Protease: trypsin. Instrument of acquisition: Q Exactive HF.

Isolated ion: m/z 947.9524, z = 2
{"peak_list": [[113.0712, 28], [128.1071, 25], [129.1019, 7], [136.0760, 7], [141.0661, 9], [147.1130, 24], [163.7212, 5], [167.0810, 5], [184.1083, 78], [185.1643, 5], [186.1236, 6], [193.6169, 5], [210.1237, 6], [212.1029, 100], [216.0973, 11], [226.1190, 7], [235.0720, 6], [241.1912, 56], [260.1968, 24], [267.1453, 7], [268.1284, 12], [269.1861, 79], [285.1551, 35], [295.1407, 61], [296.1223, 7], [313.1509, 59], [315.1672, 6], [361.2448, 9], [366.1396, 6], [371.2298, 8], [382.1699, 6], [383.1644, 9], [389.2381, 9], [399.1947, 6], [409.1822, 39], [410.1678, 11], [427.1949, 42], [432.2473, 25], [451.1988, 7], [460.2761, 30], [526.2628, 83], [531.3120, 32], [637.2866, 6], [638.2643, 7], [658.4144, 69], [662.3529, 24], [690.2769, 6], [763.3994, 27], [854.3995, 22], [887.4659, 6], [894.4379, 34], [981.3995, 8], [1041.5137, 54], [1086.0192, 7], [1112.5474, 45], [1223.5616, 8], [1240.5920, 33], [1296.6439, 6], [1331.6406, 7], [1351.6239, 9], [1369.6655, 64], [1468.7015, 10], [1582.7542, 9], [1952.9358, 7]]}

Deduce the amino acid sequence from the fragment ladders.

The precursor sits at m/z 947.9524 with charge 2+, so the neutral mass is 1893.890 Da.

The y ions, taken from the C-terminus, build up from water plus a proton (19.018):
y1 147.1130: +128.0952 = K
y2 260.1968: +113.0838 = L/I
y3 389.2381: +129.0413 = E
y4 460.2761: +71.0380 = A
y5 531.3120: +71.0359 = A
y6 662.3529: +131.0409 = M
y7 763.3994: +101.0465 = T
y8 894.4379: +131.0385 = M
y9 1041.5137: +147.0758 = F
y10 1112.5474: +71.0337 = A
y11 1240.5920: +128.0446 = Q
y13 1468.7015: +228.1095 = a mass that would fit D + L/I, or E + V, or M + P
y14 1582.7542: +114.0527 = N
MH+ minus the last y ion: 312.14 = a gap, left open

b ions: N-terminus first, starting mass one proton (1.007):
b1 141.0661: +140.0588 = N with the terminal +26.02
b2 212.1029: +71.0368 = A
b3 313.1509: +101.0480 = T
b4 427.1949: +114.0440 = N
b5 526.2628: +99.0679 = V
b 854.3995: +328.1367 = a gap, left open

Given the precursor mass, the b ion at 526.2628 and the y ion at 1240.5920 break bonds that are 129.05 apart: E

Assigned peptide [Delta:H(2)C(2)]-NATNVEQAFMTMAAEIK, theoretical mass 1893.896 Da. The masses do not tell L from I, so that choice is not read from the ladders.

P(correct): 90%
Assignments: 113.0712 (a1+); 129.1019 (y1-H2O+); 141.0661 (b1+); 147.1130 (y1+); 184.1083 (a2+); 212.1029 (b2+); 216.0973 (TN internal); 260.1968 (y2+); 285.1551 (a3+); 295.1407 (b3-H2O+); 296.1223 (b3-NH3+); 313.1509 (b3+); 315.1672 (TNV internal); 371.2298 (y3-H2O+); 389.2381 (y3+); 409.1822 (b4-H2O+); 410.1678 (b4-NH3+); 427.1949 (b4+); 451.1988 (AFMT internal); 460.2761 (y4+); 526.2628 (b5+); 531.3120 (y5+); 637.2866 (b6-H2O+); 662.3529 (y6+); 763.3994 (y7+); 854.3995 (b8+); 894.4379 (y8+); 1041.5137 (y9+); 1112.5474 (y10+); 1223.5616 (y11-NH3+); 1240.5920 (y11+); 1351.6239 (y12-H2O+); 1369.6655 (y12+); 1468.7015 (y13+); 1582.7542 (y14+)